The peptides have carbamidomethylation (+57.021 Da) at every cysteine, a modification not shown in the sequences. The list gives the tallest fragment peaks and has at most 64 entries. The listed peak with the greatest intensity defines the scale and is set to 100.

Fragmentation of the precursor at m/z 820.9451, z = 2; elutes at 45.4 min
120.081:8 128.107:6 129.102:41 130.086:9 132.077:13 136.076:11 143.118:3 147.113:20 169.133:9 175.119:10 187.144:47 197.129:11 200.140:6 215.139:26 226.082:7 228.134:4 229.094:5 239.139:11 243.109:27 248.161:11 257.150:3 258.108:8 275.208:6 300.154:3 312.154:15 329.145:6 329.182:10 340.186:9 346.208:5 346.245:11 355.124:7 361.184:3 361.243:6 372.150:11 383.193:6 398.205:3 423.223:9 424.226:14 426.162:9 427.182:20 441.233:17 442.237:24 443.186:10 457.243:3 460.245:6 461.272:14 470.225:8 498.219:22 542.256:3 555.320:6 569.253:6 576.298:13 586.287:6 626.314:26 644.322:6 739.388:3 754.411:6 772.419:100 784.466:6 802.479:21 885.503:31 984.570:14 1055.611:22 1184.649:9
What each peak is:
* 772.419 = y7
* 187.144 = a2
* 129.102 = y1-H2O
* 885.503 = y8
* 243.109 = internal NQ
* 626.314 = internal PVDDAK
* 215.139 = b2
* 1055.611 = y10
* 498.219 = internal PVDDA
* 147.113 = y1
* 427.182 = internal PVDD
* 312.154 = b3-NH3
* 461.272 = y4
* 984.570 = y9
* 576.298 = y5
* 372.150 = internal NQE
* 197.129 = b2-H2O
* 346.245 = y3
* 443.186 = internal NQEA
* 329.182 = b3
* 1184.649 = y11
* 130.086 = y1-NH3
* 258.108 = internal QE
* 200.140 = internal AK
* 275.208 = y2
* 569.253 = b5-NH3
* 754.411 = y7-H2O
* 586.287 = b5
* 329.145 = internal QEA
* 228.134 = internal LN
* 300.154 = internal EAV
* 457.243 = b4
Proposed sequence: TLNQEAVIPVDDAKK
Conf.: 99%
Not ruled out: nothing close
PTMs: none
Molecular formula: C71H121N19O25
Intensity explained: 68%
Backbone bonds with an ion: 12 of 14
Observed mass: 1639.876 Da
Residues the ladder does not order: T1-L2, P9-V10

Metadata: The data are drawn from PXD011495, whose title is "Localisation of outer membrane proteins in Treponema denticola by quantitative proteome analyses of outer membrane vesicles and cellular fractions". The sample was obtained from Treponema denticola ATCC 35405. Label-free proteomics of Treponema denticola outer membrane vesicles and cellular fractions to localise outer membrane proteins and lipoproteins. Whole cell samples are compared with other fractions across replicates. Experimental condition: strain: ATCC 35405. Protease: trypsin. Run on Q Exactive.